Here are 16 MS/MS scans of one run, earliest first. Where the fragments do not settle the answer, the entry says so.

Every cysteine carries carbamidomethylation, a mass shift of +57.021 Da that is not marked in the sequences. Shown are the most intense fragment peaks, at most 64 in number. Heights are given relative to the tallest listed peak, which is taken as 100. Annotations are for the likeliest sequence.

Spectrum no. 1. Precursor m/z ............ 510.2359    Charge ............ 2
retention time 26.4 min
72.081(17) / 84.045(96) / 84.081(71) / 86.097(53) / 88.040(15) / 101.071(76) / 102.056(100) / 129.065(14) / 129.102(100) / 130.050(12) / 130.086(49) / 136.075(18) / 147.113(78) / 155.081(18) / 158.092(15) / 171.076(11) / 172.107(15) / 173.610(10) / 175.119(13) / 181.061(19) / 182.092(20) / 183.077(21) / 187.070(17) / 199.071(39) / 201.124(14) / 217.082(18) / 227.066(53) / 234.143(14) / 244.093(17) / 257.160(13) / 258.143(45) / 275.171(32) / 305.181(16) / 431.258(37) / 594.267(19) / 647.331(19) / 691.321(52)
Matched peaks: 72.08 imm(V), 84.05 imm(E-H2O), 84.08 imm(K-NH3), 88.04 imm(D), 101.07 imm(Q), 102.06 a1, 129.10 y1-H2O, 130.09 y1-NH3, 147.11 y1, 217.08 a2, 227.07 b2-H2O, 257.16 y2-H2O, 258.14 y2-NH3, 275.17 y2, 431.26 y4, 647.33 y6
Top hit: EDQSEGVQK - 0.90
Precursor mass error: +0.5 ppm
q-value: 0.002
Taxon: Glycine max
Precursor neutral mass: 1018.457 Da

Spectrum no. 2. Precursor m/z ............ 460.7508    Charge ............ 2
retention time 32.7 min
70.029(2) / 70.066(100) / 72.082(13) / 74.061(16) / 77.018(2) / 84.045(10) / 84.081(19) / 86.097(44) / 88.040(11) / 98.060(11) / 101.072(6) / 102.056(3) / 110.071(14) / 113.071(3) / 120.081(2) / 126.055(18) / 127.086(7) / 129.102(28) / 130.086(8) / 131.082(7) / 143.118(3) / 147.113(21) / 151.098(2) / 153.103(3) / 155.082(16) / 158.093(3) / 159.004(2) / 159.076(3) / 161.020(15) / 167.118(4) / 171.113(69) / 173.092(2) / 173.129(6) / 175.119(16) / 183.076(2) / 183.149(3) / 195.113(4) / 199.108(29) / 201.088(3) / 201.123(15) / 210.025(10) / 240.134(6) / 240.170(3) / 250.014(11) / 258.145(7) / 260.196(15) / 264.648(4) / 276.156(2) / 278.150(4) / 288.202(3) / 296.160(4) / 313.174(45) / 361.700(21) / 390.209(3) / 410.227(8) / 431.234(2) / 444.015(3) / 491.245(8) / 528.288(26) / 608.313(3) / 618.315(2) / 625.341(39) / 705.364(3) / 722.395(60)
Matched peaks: 70.07 imm(P), 74.06 a1, 84.05 imm(Q-NH3), 101.07 imm(Q), 127.09 PG-CO internal, 155.08 PG internal, 158.09 y1-NH3, 167.12 PP-CO internal, 171.11 a2, 175.12 y1, 195.11 PP internal, 199.11 b2, 264.65 y5(2+), 278.15 b3-H2O, 296.16 b3, 313.17 y6(2+), 361.70 y7(2+), 410.23 y8(2+), 431.23 y4, 528.29 y5, 608.31 y6-NH3, 625.34 y6, 705.36 y7-NH3, 722.40 y7
Top hit: TPPPPGQAR - 0.95
Precursor mass error: -0.6 ppm
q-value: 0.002
Taxon: Glycine max
Precursor neutral mass: 919.487 Da

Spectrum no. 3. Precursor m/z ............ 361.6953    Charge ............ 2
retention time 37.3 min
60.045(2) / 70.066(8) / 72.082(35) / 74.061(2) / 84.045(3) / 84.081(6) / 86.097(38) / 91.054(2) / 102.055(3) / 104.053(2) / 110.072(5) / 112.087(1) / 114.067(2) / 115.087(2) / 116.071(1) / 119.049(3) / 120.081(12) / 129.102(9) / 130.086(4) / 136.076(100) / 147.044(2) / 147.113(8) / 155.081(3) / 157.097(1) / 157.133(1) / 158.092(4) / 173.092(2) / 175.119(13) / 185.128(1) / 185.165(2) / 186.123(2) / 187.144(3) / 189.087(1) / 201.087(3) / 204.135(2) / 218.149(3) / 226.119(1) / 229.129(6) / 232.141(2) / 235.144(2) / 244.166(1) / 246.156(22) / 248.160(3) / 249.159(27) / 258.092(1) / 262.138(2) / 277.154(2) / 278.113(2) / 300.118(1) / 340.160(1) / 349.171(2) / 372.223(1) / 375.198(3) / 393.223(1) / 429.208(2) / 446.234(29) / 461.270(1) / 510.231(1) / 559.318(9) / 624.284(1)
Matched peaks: 84.08 imm(K-NH3), 86.10 imm(L/I), 129.10 y1-H2O, 130.09 y1-NH3, 136.08 imm(Y), 147.11 y1, 218.15 y2, 249.16 a2, 277.15 b2, 429.21 y5-NH3, 446.23 y5, 559.32 y6
Top hit: YLNGGAK - 0.25
Precursor neutral mass: 721.376 Da

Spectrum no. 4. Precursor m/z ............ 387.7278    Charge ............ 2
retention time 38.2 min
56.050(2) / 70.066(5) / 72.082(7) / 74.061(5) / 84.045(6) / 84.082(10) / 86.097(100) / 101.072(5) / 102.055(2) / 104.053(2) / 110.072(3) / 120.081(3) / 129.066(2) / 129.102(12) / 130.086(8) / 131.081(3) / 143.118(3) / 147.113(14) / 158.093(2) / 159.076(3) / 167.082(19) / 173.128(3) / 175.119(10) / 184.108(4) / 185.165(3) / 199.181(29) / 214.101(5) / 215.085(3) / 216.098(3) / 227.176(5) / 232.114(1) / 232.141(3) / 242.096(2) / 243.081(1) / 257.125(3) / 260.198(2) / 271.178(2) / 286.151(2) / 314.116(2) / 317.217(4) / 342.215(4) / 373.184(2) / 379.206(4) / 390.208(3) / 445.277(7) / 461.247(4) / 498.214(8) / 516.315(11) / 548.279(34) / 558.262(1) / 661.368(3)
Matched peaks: 84.05 imm(Q-NH3), 86.10 imm(L/I), 101.07 imm(Q), 131.08 SA-CO internal, 158.09 y1-NH3, 159.08 SA internal, 175.12 y1, 199.18 a2, 216.10 SQ internal, 227.18 b2, 286.15 y2-NH3, 373.18 y3-NH3, 390.21 y3, 461.25 y4, 548.28 y5, 661.37 y6
Top hit: LLSASQR - 0.90
Precursor mass error: +1.9 ppm
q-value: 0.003
Taxon: Glycine max
Precursor neutral mass: 773.441 Da

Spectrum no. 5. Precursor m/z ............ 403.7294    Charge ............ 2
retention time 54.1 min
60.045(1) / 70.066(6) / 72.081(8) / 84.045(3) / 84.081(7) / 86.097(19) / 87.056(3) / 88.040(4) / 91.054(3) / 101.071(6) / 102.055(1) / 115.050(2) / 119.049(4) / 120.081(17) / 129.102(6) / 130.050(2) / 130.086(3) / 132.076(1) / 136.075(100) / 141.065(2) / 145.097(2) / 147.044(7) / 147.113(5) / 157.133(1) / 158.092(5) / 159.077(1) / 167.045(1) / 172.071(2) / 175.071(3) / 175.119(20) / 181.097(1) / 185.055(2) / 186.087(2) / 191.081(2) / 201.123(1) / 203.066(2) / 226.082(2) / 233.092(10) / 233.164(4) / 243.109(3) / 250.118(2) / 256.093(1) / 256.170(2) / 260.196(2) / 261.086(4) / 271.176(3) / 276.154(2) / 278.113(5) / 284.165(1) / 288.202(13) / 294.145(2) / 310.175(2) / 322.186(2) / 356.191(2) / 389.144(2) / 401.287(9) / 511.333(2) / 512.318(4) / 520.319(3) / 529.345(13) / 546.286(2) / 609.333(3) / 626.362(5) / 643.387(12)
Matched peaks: none
Top hit: not identified
Precursor neutral mass: 805.444 Da

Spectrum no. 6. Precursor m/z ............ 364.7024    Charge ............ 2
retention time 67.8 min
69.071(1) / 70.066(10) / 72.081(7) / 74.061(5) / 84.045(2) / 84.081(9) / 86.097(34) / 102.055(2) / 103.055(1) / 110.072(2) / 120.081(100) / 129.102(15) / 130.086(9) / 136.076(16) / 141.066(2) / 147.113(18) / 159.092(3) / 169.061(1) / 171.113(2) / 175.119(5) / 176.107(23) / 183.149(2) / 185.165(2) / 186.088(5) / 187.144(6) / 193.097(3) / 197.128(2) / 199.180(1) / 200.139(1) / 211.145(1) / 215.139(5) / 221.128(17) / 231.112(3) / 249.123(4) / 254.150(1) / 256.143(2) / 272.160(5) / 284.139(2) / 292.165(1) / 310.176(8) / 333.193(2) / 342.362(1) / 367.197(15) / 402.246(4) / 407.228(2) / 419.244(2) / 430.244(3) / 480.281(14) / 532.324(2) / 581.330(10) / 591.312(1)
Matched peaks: none
Top hit: unidentified
Precursor neutral mass: 727.390 Da

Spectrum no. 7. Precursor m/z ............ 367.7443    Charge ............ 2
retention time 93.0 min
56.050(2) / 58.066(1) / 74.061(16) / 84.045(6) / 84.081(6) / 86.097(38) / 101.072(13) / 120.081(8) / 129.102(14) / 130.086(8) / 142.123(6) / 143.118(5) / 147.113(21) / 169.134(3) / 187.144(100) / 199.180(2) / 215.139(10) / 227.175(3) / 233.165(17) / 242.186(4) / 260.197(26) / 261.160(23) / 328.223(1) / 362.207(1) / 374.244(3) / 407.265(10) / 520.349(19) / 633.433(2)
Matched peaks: none
Top hit: not identified
Precursor neutral mass: 733.474 Da

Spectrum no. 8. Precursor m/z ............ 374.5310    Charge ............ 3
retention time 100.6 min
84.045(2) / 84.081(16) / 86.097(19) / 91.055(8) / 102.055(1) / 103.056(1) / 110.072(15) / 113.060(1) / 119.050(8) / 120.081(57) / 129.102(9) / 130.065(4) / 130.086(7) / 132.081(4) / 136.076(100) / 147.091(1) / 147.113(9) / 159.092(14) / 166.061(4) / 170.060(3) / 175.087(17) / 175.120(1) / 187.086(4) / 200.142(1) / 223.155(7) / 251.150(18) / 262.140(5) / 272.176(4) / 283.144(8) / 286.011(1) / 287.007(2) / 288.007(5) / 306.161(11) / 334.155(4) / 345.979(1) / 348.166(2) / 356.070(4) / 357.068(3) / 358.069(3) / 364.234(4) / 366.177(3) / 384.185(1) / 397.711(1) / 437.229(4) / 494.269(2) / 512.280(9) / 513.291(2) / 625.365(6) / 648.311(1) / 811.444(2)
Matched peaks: 84.08 imm(K-NH3), 86.10 imm(L/I), 110.07 imm(H), 120.08 imm(F), 129.10 y1-H2O, 130.09 y1-NH3, 136.08 imm(Y), 147.11 y1, 159.09 imm(W), 223.16 IH-CO internal, 251.15 IH internal, 262.14 y2, 283.14 a2, 306.16 FW-CO internal, 334.16 FW internal, 364.23 IHL internal, 366.18 HLD internal, 397.71 y6-NH3(2+), 437.23 WIH internal, 494.27 y4-H2O, 512.28 y4, 625.37 y5, 811.44 y6
Top hit: YFWIHLDK - 0.90
Precursor mass error: +0.5 ppm
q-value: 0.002
Precursor neutral mass: 1120.571 Da

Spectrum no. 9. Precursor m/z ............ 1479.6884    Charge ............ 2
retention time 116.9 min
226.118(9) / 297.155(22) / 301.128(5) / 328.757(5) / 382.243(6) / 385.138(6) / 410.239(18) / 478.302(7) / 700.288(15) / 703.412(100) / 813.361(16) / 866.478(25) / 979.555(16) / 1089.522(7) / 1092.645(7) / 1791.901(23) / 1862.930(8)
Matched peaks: 226.12 PQ internal, 297.16 QAP internal, 301.13 b2, 410.24 PQAI internal, 478.30 y4, 703.41 y6, 866.48 y7, 979.56 y8, 1092.65 y9, 1791.90 y16, 1862.93 y17
Top hit: WNYDGSSTGQAPGDDSEVILYPQAIFK - 0.90
Precursor mass error: -3.3 ppm
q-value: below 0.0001
Precursor neutral mass: 2957.362 Da

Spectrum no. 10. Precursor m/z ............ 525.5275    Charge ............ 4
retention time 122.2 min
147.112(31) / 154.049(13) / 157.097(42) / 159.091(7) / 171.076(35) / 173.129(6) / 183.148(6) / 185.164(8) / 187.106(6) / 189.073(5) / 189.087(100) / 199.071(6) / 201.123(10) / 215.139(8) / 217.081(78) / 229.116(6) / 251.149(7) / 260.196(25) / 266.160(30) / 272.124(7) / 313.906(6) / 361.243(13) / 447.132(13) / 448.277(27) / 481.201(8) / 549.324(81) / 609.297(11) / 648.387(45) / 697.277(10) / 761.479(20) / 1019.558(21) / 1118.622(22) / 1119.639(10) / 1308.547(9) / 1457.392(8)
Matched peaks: 147.11 y1, 157.10 b2, 171.08 TS-H2O internal, 173.13 VT-CO internal, 187.11 VS internal, 189.09 TS internal, 199.07 SE-H2O internal, 201.12 VT internal, 215.14 TL internal, 217.08 SE internal, 229.12 DI internal, 251.15 IH internal, 260.20 y2, 266.16 y5-H2O(2+), 361.24 y3, 447.13 SEDD internal, 448.28 y4, 481.20 DDIH internal, 549.32 y5, 648.39 y6, 761.48 y7, 1019.56 y9, 1118.62 y10
Top hit: GVSEDDIHKVEELVTSTLK - 0.99
Precursor mass error: +0.7 ppm
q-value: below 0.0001
Taxon: Glycine max
Precursor neutral mass: 2098.081 Da

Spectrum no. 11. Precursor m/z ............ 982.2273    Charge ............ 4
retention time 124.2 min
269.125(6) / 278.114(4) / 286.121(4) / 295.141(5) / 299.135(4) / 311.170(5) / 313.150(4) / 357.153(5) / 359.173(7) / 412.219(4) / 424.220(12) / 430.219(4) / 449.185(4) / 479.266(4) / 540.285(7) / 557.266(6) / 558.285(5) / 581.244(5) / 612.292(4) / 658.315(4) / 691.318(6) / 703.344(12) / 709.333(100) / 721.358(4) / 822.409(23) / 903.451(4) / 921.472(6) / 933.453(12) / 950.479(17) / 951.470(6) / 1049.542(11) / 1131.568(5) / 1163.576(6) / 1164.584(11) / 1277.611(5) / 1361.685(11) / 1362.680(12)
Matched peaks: 278.11 YN internal, 286.12 PGM internal, 295.14 NPT-H2O internal, 311.17 b4-H2O, 313.15 NPT internal, 357.15 NNQ internal, 359.17 QMV internal, 412.22 b5-H2O, 424.22 y3, 449.19 PGMY internal, 540.29 b6-H2O, 558.29 b6, 612.29 y5, 703.34 b7-H2O, 709.33 y6, 721.36 b7, 822.41 b8, 903.45 b9-H2O, 921.47 b9, 933.45 y8-NH3, 950.48 y8, 1049.54 y9, 1163.58 y10, 1277.61 b12, 1361.69 y12, 1362.68 y12 13C
Top hit: LGGTTQYTVNNQMVNATLMNIADNPTNVQLPGMYNK - 0.90
Precursor mass error: -0.2 ppm
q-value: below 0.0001
Precursor neutral mass: 3924.880 Da

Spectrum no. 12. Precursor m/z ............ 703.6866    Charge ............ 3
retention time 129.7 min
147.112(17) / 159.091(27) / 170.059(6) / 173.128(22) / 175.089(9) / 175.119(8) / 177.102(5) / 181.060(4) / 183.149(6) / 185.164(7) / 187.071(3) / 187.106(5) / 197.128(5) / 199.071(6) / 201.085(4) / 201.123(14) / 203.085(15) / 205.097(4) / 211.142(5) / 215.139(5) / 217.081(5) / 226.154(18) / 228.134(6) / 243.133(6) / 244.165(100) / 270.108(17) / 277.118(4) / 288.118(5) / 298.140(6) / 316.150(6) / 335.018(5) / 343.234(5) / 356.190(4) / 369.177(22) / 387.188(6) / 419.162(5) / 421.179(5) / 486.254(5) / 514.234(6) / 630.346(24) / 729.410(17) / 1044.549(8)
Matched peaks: 147.11 y1, 173.13 SI-CO internal, 175.09 a2, 177.10 GF-CO internal, 187.07 DA internal, 197.13 VP internal, 199.07 ES-H2O internal, 201.09 AE internal, 201.12 SI internal, 203.09 b2, 205.10 GF internal, 217.08 ES internal, 226.15 y2-H2O, 244.17 y2, 270.11 AES-H2O internal, 277.12 FE internal, 288.12 AES internal, 298.14 SLD-H2O internal, 316.15 SLD internal, 343.23 y3, 387.19 ESIG internal, 419.16 b4, 514.23 b5-H2O, 630.35 y6, 729.41 y7, 1044.55 y10
Top hit: MAESIGFESLDSLVDATVPK - 0.90
Precursor mass error: +1.5 ppm
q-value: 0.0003
Taxon: Glycine max
Precursor neutral mass: 2108.038 Da

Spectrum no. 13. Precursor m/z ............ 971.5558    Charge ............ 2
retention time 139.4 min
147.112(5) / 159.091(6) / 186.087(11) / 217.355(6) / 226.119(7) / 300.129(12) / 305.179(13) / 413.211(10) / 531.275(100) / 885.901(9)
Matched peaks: 147.11 y1, 186.09 b2, 300.13 b3, 305.18 y3, 413.21 b4, 531.28 y5
Top hit: ANNLLFVSGVLGLIPETGK - 0.90
Precursor mass error: +1.8 ppm
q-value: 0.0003
Precursor neutral mass: 1941.097 Da

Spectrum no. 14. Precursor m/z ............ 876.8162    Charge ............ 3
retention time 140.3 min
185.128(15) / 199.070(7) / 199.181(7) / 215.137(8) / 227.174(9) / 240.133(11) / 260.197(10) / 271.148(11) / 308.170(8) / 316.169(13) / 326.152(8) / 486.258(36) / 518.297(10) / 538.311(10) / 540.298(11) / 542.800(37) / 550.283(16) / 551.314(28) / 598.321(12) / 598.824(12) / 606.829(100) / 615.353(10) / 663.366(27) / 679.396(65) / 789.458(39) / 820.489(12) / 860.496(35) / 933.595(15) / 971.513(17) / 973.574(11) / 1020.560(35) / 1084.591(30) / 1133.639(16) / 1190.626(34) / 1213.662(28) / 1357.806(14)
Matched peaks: 185.13 LA internal, 199.18 LL-CO internal, 227.17 LL internal, 260.20 y2, 308.17 b3, 486.26 b9(2+), 542.80 b10(2+), 598.32 b11-NH3(2+), 598.82 b11-NH3(2+) 13C, 606.83 b11(2+), 615.35 y5-H2O, 663.37 b12(2+), 789.46 y7, 860.50 y8, 971.51 b9, 973.57 y9, 1084.59 b10, 1190.63 y11
Top hit: IGHLGHLNELQLLGCLAGVEMILK - 0.90
Precursor mass error: -0.9 ppm
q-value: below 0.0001
Precursor neutral mass: 2627.427 Da

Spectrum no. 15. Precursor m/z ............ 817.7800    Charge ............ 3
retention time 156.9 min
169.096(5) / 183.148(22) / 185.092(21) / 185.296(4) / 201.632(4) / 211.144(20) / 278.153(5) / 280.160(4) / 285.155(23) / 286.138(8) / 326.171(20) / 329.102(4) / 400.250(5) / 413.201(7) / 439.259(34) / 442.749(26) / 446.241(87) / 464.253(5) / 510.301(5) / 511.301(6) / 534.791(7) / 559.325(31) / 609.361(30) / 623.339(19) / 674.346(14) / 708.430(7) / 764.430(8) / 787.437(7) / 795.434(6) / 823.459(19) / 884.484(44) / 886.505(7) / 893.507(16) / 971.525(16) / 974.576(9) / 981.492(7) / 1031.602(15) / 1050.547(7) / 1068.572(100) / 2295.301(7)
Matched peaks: 169.10 PA internal, 183.15 PL-CO internal, 185.09 PS internal, 211.14 PL internal, 278.15 y2, 285.16 b3, 286.14 DAV internal, 326.17 PLD internal, 413.20 SPLD internal, 442.75 y8(2+), 446.24 y4, 534.79 y10(2+), 559.33 y5, 609.36 PLLDAV internal, 623.34 PSPLDL internal, 674.35 y6, 787.44 y7, 884.48 y8, 893.51 b9, 971.53 y9, 974.58 b10-H2O, 1068.57 y10
Top hit: GVQPLLDAVVDYLPSPLDLPAMK - 0.90
Precursor mass error: +2.1 ppm
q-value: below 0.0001
Precursor neutral mass: 2450.318 Da

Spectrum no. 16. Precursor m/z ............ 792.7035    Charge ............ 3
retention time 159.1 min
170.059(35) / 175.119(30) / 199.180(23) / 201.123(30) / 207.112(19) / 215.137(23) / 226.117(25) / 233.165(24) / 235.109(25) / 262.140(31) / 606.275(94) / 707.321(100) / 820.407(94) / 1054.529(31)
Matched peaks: 201.12 TV internal, 207.11 SF-CO internal, 215.14 IT internal, 235.11 SF internal, 262.14 y2, 606.28 y6, 707.32 y7, 820.41 y8
Top hit: ETVQECVSEFISFITGEASDK - 0.35
Precursor neutral mass: 2375.089 Da

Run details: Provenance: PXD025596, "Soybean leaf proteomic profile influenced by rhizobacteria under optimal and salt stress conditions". Sample: Glycine max. Enzyme: trypsin. MS used: Q Exactive HF.